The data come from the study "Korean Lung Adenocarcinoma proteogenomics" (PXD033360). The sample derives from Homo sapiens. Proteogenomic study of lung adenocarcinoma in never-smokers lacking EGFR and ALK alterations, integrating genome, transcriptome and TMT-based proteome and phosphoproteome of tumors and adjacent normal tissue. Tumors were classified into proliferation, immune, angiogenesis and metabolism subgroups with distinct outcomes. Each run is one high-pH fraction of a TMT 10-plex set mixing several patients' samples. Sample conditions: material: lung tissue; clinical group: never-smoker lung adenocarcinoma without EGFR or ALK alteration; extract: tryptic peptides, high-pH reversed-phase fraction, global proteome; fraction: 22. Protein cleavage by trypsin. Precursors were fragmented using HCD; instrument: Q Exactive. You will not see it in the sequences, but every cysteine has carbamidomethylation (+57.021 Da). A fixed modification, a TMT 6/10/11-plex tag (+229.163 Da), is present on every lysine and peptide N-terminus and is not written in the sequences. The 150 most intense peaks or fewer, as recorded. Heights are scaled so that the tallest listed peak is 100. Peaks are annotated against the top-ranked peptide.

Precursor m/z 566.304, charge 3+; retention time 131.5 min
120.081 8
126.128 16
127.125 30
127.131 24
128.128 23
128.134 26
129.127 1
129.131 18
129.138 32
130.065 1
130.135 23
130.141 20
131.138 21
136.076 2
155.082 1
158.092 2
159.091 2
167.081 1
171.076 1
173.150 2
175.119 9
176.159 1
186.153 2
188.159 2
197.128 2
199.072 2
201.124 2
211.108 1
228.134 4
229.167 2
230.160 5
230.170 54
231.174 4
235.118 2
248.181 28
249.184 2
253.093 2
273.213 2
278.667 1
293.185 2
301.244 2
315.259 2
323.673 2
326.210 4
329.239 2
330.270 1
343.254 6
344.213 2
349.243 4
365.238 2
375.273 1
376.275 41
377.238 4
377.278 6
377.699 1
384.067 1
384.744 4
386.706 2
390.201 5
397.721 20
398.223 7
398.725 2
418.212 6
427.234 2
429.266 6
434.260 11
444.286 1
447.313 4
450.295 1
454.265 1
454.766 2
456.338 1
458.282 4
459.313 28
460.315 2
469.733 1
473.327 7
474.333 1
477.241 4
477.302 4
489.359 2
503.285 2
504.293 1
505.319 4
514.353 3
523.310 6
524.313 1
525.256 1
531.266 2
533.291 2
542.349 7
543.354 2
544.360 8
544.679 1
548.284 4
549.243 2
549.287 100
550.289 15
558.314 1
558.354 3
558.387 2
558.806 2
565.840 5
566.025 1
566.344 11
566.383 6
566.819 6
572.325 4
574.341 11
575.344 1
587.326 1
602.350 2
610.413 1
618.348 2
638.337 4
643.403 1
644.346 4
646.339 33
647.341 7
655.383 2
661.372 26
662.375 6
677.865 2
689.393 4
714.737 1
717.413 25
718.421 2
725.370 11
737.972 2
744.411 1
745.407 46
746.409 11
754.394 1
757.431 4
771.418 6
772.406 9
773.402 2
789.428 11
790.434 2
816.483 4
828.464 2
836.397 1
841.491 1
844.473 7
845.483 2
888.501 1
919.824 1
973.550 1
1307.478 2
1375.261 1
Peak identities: 120.081 -> F immonium, 126.128 -> reporter, 127.125 -> reporter, 127.131 -> reporter, 128.128 -> reporter, 128.134 -> reporter, 129.127 -> reporter, 129.131 -> reporter, 129.138 -> reporter, 130.135 -> reporter, 130.141 -> reporter, 131.138 -> reporter, 230.170 -> cleaved tag, 231.174 -> cleaved tag M+1, 349.243 -> a1, 376.275 -> y1, 377.238 -> b1, 377.278 -> y1 M+1, 418.212 -> y5-H2O(2+), 434.260 -> b2, 459.313 -> y2-CH4SO, 460.315 -> y2-CH4SO M+1, 523.310 -> y2, 524.313 -> y2 M+1, 549.287 -> b3, 550.289 -> b3 M+1, 574.341 -> y3-CH4SO, 575.344 -> y3-CH4SO M+1, 618.348 -> a4, 638.337 -> y3, 646.339 -> b4, 647.341 -> b4 M+1, 661.372 -> y4-CH4SO, 662.375 -> y4-CH4SO M+1, 717.413 -> a5, 718.421 -> a5 M+1, 725.370 -> y4, 745.407 -> b5, 746.409 -> b5 M+1, 789.428 -> y5-CH4SO, 790.434 -> y5-CH4SO M+1, 816.483 -> a6, 836.397 -> y5-NH3, 844.473 -> b6, 845.483 -> b6 M+1, 888.501 -> y6-CH4SO
Assignment: FGDPVVQSDM[Oxidation]K
Assignment confidence: near certain
Modified residues: oxidation on M10
Formula: C69[13C]8H123N15[15N]2O23S
Monoisotopic mass: 1695.8908 Da
Protein's organism: Homo sapiens
Order not shown by the fragments: none